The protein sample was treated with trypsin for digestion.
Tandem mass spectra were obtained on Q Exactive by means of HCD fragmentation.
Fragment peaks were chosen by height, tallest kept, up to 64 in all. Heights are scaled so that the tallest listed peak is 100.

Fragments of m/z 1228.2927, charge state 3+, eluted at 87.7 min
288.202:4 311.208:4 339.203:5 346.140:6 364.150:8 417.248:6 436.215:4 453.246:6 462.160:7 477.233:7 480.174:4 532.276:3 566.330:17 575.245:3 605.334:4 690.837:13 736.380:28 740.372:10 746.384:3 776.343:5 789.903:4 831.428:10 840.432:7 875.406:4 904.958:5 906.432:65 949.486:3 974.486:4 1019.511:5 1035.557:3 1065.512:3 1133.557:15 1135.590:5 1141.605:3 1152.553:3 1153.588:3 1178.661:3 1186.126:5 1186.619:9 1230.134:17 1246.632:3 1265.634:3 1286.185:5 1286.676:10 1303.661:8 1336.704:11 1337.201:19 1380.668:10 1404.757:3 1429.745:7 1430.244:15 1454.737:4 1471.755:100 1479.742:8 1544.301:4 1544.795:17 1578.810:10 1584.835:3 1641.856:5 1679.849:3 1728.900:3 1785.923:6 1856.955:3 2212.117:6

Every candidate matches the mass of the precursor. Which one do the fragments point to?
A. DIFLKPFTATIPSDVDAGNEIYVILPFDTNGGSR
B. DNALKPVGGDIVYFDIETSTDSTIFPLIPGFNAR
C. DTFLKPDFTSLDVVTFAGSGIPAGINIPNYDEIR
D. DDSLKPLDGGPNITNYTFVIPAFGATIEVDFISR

C, which is DTFLKPDFTSLDVVTFAGSGIPAGINIPNYDEIR. Tally of matched b and y ions: 1 for A, 2 for B, 31 for C and 0 for D.

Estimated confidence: 99%
Peak annotations: y13 (1471.76), y7 (906.43), y13^2+ (736.38), int(PAGINI) (566.33), y9 (1133.56), b12^2+ (690.84), b15-H2O^2+ (831.43), b14 (1578.81), b13^2+ (740.37), b12 (1380.67), b13 (1479.74), y11 (1303.66), b3 (364.15), b15^2+ (840.43), b4 (477.23), y17 (1785.92), b21 (2212.12), int(PAGIN) (453.25), b3-H2O (346.14), y3 (417.25), y8 (1019.51), y15 (1641.86), b16-H2O^2+ (904.96), int(GIPA) (339.20), b14^2+ (789.90), y13-NH3 (1454.74), y2 (288.20), b5 (605.33), b17^2+ (949.49), b11 (1265.63), y18 (1856.96), y14 (1584.84), b9 (1065.51), y4 (532.28), y10 (1246.63), y16 (1728.90), b10 (1152.55), b15 (1679.85)